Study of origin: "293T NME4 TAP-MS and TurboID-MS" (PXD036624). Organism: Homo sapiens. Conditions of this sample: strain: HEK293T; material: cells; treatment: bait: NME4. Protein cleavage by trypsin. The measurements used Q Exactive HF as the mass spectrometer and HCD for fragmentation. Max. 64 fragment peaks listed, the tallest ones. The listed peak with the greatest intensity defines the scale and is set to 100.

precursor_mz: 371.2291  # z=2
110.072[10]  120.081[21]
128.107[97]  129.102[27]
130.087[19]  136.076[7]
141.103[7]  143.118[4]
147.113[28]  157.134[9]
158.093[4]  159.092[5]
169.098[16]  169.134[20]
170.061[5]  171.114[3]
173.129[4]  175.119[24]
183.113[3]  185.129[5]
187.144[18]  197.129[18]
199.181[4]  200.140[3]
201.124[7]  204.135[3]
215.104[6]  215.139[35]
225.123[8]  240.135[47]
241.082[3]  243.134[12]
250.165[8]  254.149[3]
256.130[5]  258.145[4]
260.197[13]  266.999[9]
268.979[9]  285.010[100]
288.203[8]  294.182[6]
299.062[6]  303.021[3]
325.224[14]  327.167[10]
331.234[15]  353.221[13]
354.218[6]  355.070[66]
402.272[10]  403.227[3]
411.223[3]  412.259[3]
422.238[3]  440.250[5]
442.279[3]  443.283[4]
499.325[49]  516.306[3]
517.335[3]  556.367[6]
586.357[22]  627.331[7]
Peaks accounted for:
128.107,a1
499.325,y5
240.135,PAA internal
215.139,a2
147.113,y1
129.102,y1-H2O
586.357,y6
130.087,y1-NH3
331.234,y3
353.221,PAAL internal
260.197,y2
243.134,b2
402.272,y4
327.167,SPAA internal
225.123,b2-H2O
250.165,y5(2+)
256.130,SPA internal
411.223,b4
Sequences that fit:
  [Acetyl]-ISPAALK: 80%
  something unlisted: 20%